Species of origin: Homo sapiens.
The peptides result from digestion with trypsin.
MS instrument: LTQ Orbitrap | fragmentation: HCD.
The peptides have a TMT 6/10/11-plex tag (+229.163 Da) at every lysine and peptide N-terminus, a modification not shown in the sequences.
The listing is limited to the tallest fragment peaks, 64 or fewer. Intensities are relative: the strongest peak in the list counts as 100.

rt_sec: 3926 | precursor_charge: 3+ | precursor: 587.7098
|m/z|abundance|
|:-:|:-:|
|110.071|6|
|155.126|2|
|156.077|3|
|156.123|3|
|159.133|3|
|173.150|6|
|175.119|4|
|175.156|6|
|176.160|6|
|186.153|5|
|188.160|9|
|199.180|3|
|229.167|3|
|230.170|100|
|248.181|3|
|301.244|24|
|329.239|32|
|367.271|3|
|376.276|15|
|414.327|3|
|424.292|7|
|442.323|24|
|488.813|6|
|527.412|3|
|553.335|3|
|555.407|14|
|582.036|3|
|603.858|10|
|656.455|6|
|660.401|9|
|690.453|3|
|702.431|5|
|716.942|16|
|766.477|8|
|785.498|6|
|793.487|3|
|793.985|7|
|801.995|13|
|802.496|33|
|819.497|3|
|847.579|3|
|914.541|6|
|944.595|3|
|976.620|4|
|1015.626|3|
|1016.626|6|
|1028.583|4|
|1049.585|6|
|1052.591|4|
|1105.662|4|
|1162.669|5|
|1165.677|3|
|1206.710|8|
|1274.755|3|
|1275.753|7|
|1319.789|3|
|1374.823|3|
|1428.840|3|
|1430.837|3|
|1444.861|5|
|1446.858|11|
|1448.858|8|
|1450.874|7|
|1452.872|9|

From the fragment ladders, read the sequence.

Precursor: m/z 587.7098; charge: 3+; neutral mass: 1760.108 Da.

Stepping through the y ions from the C-terminus, beginning from water plus a proton (19.018):
y1 376.276: +357.258 = K(+229.16)
y3 847.579: +471.303 = a gap that could be K(+229.16) + N
y4 976.620: +129.041 = E
y5 1105.662: +129.042 = E
y6 1206.710: +101.048 = T
y7 1319.789: +113.079 = L/I
End of the y ladder to MH+: 441.33 = a gap that could be L/I + V, after taking off the terminal +229.16

We read the b series from the N-terminus, starting from a proton (1.007):
b1 329.239: +328.232 = V with the terminal +229.16
b2 442.323: +113.084 = L/I
b3 555.407: +113.084 = L/I
b4 656.455: +101.048 = T
b5 785.498: +129.043 = E
b6 914.541: +129.043 = E
b7 1028.583: +114.042 = N
MH+ - H2O - last b ion: 714.52 = a mass that would fit K(+229.16) + K(+229.16)

From b 1028.583, y 376.276 and the neutral mass: 357.26 = K(+229.16)

The matched peptide reads VLLTEENKK and has a calculated mass of 1760.102 Da. These steps cannot tell L from I.

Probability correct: 0.99
Peak identities:
m/z 230.170: cleaved tag
m/z 301.244: a1
m/z 329.239: b1
m/z 367.271: y2 2+
m/z 376.276: y1
m/z 414.327: a2
m/z 424.292: y3 2+
m/z 442.323: b2
m/z 488.813: y4 2+
m/z 527.412: a3
m/z 553.335: y5 2+
m/z 555.407: b3
m/z 582.036: precursor-NH3 3+
m/z 603.858: y6 2+
m/z 656.455: b4
m/z 660.401: y7 2+
m/z 716.942: y8 2+
m/z 785.498: b5
m/z 847.579: y3
m/z 914.541: b6
m/z 976.620: y4
m/z 1028.583: b7
m/z 1105.662: y5
m/z 1206.710: y6
m/z 1319.789: y7